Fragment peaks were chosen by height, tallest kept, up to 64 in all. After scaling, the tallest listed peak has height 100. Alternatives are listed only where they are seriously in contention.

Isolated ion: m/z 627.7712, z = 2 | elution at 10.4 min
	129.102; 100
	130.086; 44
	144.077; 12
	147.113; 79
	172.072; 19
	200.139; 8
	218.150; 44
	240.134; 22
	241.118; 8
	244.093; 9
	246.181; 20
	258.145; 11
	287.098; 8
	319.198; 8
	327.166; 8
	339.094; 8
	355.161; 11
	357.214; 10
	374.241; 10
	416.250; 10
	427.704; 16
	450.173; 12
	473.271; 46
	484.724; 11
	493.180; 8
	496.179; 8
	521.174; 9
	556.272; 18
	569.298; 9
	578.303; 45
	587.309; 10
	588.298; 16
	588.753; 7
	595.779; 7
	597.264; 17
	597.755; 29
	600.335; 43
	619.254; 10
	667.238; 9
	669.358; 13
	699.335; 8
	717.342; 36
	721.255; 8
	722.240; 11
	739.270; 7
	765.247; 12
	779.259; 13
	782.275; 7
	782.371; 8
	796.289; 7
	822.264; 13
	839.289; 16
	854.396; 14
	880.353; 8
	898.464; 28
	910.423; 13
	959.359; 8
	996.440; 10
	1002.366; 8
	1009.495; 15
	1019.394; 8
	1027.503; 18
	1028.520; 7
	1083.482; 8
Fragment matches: y1+ +K 147.113, y2+ +A 218.150, y3+ +T 319.198, y4+ +P 416.250, y5+ +G 473.271, y6+ +D 588.298, y7+ +E 717.342, y8+ +H 854.396, y8++ 427.704, y9++ +N 484.724, b1+ +[Carbamyl]-Q 172.072, b2+ +D 287.098, b5+ +NHE 667.238, b6+ +D 782.275, b7+ +G 839.289, y1-H2O+ 129.102, y1-NH3+ 130.086, y2-H2O+ 200.139, y7-H2O+ 699.335, b4-NH3+ 521.174, b6-NH3+ 765.247, b7-NH3+ 822.264, a1+ 144.077, parent-NH3++ 619.254, int GPTA 327.166, int DNHE 496.179
Assignment: [Carbamyl]-QDNHEDGPTAK
Probability correct: 0.99
Close rivals: none
PTMs: carbamylation on the N-terminus; Chemical formula: C49H75N17O22; Calculated mass: 1253.5273 Da; Error: +0.5 ppm; Matched intensity: 53%; Bonds covered: 10 of 10; From protein: X-ray repair cross-complementing protein 5 (XRCC5, P13010); Protein positions: 555-565; Species: Homo sapiens; Measured neutral mass: 1253.528 Da; Order taken from the database: none

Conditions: Derived from Homo sapiens. Conditions of this sample: clinical group: histologically normal; time: adult; material: monocytes; extract: basic reversed-phase peptide fractionation; method: basic reversed-phase fractionation, LTQ Orbitrap Elite; fraction: 20. Acquired with HCD fragmentation.